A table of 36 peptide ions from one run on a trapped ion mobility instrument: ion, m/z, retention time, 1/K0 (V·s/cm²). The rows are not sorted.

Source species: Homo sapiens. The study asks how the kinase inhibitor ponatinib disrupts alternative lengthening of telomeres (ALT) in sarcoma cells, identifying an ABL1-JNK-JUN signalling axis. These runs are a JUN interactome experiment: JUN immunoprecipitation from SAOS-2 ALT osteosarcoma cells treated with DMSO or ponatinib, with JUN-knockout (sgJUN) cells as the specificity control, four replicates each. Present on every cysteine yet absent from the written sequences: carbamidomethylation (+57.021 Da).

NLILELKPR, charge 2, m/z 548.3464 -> 1/K0 0.880, RT 41.1 min
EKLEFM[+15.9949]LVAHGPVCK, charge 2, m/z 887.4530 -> 1/K0 1.041, RT 39.6 min
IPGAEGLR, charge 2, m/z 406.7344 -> 1/K0 0.724, RT 22.0 min
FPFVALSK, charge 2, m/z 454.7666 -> 1/K0 0.764, RT 57.0 min
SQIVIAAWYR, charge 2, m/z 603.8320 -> 1/K0 0.865, RT 59.1 min
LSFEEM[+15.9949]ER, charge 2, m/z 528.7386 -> 1/K0 0.820, RT 23.6 min
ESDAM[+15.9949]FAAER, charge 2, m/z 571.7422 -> 1/K0 0.833, RT 17.0 min
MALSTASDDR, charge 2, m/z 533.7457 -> 1/K0 0.806, RT 17.7 min
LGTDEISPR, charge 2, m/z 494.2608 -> 1/K0 0.776, RT 23.0 min
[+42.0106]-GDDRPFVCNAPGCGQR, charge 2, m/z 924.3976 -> 1/K0 1.019, RT 30.5 min
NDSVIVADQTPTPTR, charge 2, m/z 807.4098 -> 1/K0 0.965, RT 31.5 min
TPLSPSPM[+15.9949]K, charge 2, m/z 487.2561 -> 1/K0 0.782, RT 14.0 min
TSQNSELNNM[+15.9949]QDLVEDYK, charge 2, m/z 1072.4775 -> 1/K0 1.125, RT 38.4 min
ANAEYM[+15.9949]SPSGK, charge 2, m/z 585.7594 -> 1/K0 0.817, RT 10.8 min
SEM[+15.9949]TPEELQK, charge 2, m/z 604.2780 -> 1/K0 0.843, RT 15.4 min
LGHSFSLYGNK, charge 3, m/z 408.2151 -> 1/K0 0.693, RT 26.6 min
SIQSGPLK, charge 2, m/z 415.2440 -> 1/K0 0.720, RT 14.6 min
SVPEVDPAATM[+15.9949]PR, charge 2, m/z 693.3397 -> 1/K0 0.908, RT 29.5 min
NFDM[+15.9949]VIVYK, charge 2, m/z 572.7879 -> 1/K0 0.855, RT 43.5 min
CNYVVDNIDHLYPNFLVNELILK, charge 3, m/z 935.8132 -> 1/K0 0.938, RT 86.5 min
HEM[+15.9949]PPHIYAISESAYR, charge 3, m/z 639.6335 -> 1/K0 0.828, RT 32.1 min
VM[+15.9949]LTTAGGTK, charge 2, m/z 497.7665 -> 1/K0 0.785, RT 14.3 min
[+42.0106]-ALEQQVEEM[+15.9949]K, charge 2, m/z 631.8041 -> 1/K0 0.877, RT 23.1 min
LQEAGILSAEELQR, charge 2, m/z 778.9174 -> 1/K0 0.977, RT 51.8 min
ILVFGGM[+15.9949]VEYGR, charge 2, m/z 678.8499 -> 1/K0 0.937, RT 57.0 min
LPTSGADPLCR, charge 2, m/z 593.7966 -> 1/K0 0.816, RT 31.2 min
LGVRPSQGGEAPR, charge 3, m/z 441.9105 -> 1/K0 0.732, RT 13.2 min
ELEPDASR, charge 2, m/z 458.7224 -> 1/K0 0.769, RT 13.0 min
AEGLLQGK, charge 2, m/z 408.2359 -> 1/K0 0.732, RT 16.2 min
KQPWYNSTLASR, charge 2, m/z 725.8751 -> 1/K0 0.934, RT 26.7 min
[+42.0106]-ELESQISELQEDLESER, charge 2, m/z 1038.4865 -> 1/K0 1.112, RT 80.8 min
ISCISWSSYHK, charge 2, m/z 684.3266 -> 1/K0 0.943, RT 29.4 min
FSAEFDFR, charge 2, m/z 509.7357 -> 1/K0 0.783, RT 50.8 min
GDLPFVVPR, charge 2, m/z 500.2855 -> 1/K0 0.798, RT 56.8 min
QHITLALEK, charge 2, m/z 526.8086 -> 1/K0 0.825, RT 24.3 min
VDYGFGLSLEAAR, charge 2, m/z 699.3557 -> 1/K0 0.937, RT 67.1 min